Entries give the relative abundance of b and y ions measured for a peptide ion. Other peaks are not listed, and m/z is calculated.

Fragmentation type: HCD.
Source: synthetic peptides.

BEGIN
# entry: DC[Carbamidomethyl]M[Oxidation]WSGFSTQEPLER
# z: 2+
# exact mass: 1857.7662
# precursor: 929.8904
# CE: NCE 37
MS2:
(175.119 33) [y1]
(276.065 47) [b2]
(304.162 7) [y2]
(417.246 4) [y3]
(423.100 39) [b3]
(480.243 1) [y8++]
(514.298 100) [y4]
(609.180 1) [b4]
(643.341 14) [y5]
(696.212 1) [b5]
(771.400 13) [y6]
(872.447 19) [y7]
(959.479 47) [y8]
(1106.548 18) [y9]
(1163.569 59) [y10]
(1250.601 67) [y11]
(1436.680 27) [y12]
END

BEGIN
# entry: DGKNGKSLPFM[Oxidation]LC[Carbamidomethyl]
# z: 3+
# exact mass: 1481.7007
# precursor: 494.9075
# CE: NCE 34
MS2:
(173.056 2) [b2]
(179.048 100) [y1]
(292.133 24) [y2]
(300.659 1) [b6++]
(301.151 3) [b3]
(344.175 2) [b7++]
(400.717 8) [b8++]
(415.194 3) [b4]
(439.168 2) [y3]
(449.243 6) [b9++]
(472.215 2) [b5]
(506.254 1) [y8++]
(522.777 23) [b10++]
(586.236 1) [y4]
(591.786 1) [y10++]
(596.295 10) [b11++]
(600.310 3) [b6]
(652.837 1) [b12++]
(683.289 3) [y5]
(687.342 1) [b7]
(800.426 4) [b8]
(1044.547 1) [b10]
END

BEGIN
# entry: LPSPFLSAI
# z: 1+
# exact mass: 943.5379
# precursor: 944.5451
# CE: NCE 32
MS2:
(203.139 11) [y2]
(211.144 32) [b2]
(290.171 7) [y3]
(298.176 35) [b3]
(395.229 17) [b4]
(403.255 11) [y4]
(542.297 100) [b5]
(647.376 85) [y6]
(655.381 39) [b6]
(734.408 8) [y7]
(742.413 13) [b7]
(813.451 25) [b8]
(831.461 31) [y8]
END

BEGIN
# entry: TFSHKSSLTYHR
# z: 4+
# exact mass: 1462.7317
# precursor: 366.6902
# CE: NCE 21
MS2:
(156.593 3) [y2++]
(175.119 6) [y1]
(238.124 5) [y3++]
(249.123 6) [b2]
(288.648 7) [y4++]
(301.158 1) [b5++]
(312.178 16) [y2]
(331.182 4) [y8+++]
(344.674 1) [b6++]
(345.190 4) [y5++]
(376.868 11) [y9+++]
(388.190 2) [b7++]
(388.706 3) [y6++]
(405.879 100) [y10+++]
(432.222 11) [y7++]
(444.732 4) [b8++]
(454.902 68) [y11+++]
(475.241 22) [y3]
(495.256 2) [b9++]
(496.270 12) [y8++]
(564.799 6) [y9++]
(576.289 21) [y4]
(608.315 6) [y10++]
(689.373 2) [y5]
(776.405 1) [y6]
(863.437 3) [y7]
END

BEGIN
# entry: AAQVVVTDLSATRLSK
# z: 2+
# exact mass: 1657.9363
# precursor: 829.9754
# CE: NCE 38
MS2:
(143.081 27) [b2]
(147.113 19) [y1]
(271.140 100) [b3]
(370.208 50) [b4]
(469.277 13) [b5]
(546.306 4) [y10++]
(675.415 7) [y6]
(762.447 21) [y7]
(875.531 55) [y8]
(990.558 21) [y9]
(1091.605 62) [y10]
(1190.674 66) [y11]
(1289.742 52) [y12]
(1388.811 15) [y13]
END

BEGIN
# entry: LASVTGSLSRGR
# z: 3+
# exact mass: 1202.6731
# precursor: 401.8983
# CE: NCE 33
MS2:
(175.119 10) [y1]
(185.128 16) [b2]
(232.140 3) [y2]
(272.160 3) [b3]
(294.682 1) [y5++]
(338.198 2) [y6++]
(366.709 10) [y7++]
(417.233 44) [y8++]
(466.767 15) [y9++]
(475.274 1) [y4]
(510.283 100) [y10++]
(545.802 56) [y11++]
(588.358 2) [y5]
(616.330 1) [b7]
(675.390 2) [y6]
(732.411 6) [y7]
(816.446 16) [b9]
(833.459 8) [y8]
END

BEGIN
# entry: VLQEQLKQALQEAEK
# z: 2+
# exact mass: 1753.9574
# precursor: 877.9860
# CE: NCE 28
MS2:
(147.113 27) [y1]
(213.160 17) [b2]
(276.155 31) [y2]
(341.218 32) [b3]
(347.193 45) [y3]
(470.261 25) [b4]
(476.235 41) [y4]
(519.801 4) [b9++]
(576.343 3) [b10++]
(579.330 2) [y10++]
(598.320 30) [b5]
(604.294 36) [y5]
(640.372 13) [b11++]
(643.359 10) [y11++]
(704.893 23) [b12++]
(707.880 31) [y12++]
(711.404 47) [b6]
(717.378 30) [y6]
(740.412 13) [b13++]
(771.910 100) [y13++]
(788.415 47) [y7]
(804.933 12) [b14++]
(828.452 53) [y14++]
(839.499 14) [b7]
(916.473 63) [y8]
(967.557 23) [b8]
(1038.594 21) [b9]
(1044.568 76) [y9]
(1151.678 27) [b10]
(1157.652 40) [y10]
(1279.737 15) [b11]
(1285.711 28) [y11]
(1408.779 19) [b12]
(1414.754 27) [y12]
(1479.817 14) [b13]
(1542.812 11) [y13]
(1608.859 12) [b14]
END

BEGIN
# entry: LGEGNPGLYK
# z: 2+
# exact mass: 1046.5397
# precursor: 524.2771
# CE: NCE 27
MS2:
(147.113 26) [y1]
(171.113 48) [b2]
(289.171 3) [y5++]
(300.155 18) [b3]
(310.176 22) [y2]
(357.177 4) [b4]
(439.224 17) [y8++]
(467.735 9) [y9++]
(471.220 11) [b5]
(480.282 6) [y4]
(577.334 57) [y5]
(625.294 6) [b7]
(691.377 17) [y6]
(738.378 10) [b8]
(748.399 55) [y7]
(877.441 42) [y8]
(934.463 100) [y9]
END

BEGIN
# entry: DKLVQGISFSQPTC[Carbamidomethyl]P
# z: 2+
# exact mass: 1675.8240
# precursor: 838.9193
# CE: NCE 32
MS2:
(116.071 46) [y1]
(244.129 9) [b2]
(276.101 100) [y2]
(357.213 13) [b3]
(377.149 16) [y3]
(456.282 21) [b4]
(474.202 85) [y4]
(584.340 16) [b5]
(602.260 6) [y5]
(641.362 9) [b6]
(701.372 4) [b13++]
(754.446 34) [b7]
(841.478 14) [b8]
(988.546 11) [b9]
(1075.578 11) [b10]
(1203.637 35) [b11]
(1401.737 6) [b13]
END

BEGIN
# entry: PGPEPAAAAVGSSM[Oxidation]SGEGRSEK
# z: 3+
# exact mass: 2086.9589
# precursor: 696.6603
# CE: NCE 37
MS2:
(147.113 28) [y1]
(155.081 60) [b2]
(353.180 14) [y6++]
(363.187 14) [y3]
(381.177 38) [b4]
(381.691 20) [y7++]
(498.724 19) [y9++]
(549.267 17) [b6]
(576.310 35) [y5]
(585.756 13) [y11++]
(614.267 16) [y12++]
(620.304 18) [b7]
(691.341 58) [b8]
(699.320 14) [y14++]
(734.838 18) [y15++]
(762.374 100) [y7]
(762.378 100) [b9]
(849.406 80) [y8]
(861.446 14) [b10]
(996.441 20) [y9]
(1083.474 16) [y10]
(1227.527 30) [y12]
END

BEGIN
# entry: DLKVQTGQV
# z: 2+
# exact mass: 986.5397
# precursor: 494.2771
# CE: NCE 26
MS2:
(118.086 62) [y1]
(229.118 92) [b2]
(246.145 27) [y2]
(303.166 10) [y3]
(343.198 11) [b6++]
(357.213 13) [b3]
(371.708 14) [b7++]
(380.222 37) [y7++]
(404.214 24) [y4]
(435.738 17) [b8++]
(456.282 39) [b4]
(532.273 5) [y5]
(584.340 57) [b5]
(631.341 13) [y6]
(685.388 45) [b6]
(742.409 100) [b7]
(759.436 94) [y7]
(870.468 76) [b8]
END

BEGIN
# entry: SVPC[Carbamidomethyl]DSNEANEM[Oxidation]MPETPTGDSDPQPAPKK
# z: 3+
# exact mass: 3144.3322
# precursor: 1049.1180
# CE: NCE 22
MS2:
(187.108 30) [b2]
(372.261 7) [y3]
(383.235 36) [y7++]
(540.350 17) [y5]
(669.338 37) [y13++]
(719.862 22) [y14++]
(765.462 58) [y7]
(832.910 80) [y16++]
(898.430 7) [y17++]
(967.521 5) [y9]
(971.948 9) [y18++]
(1093.491 13) [y20++]
(1129.009 20) [y21++]
(1139.569 8) [y11]
(1193.531 6) [y22++]
(1240.617 6) [y12]
(1294.068 15) [y24++]
(1337.670 30) [y13]
(1351.581 19) [y25++]
(1431.597 10) [y26++]
(1480.123 100) [y27++]
(1481.534 8) [b13]
(1664.813 10) [y16]
END

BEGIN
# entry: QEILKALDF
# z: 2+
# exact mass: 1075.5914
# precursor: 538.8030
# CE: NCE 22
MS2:
(166.086 100) [y1]
(258.108 41) [b2]
(281.113 100) [y2]
(353.710 1) [y6++]
(371.193 15) [b3]
(394.197 7) [y3]
(398.750 2) [b7++]
(410.252 27) [y7++]
(456.263 24) [b8++]
(465.234 13) [y4]
(484.277 5) [b4]
(593.329 90) [y5]
(612.372 1) [b5]
(683.409 3) [b6]
(706.413 75) [y6]
(796.493 15) [b7]
(819.497 58) [y7]
(911.520 13) [b8]
(948.540 7) [y8]
END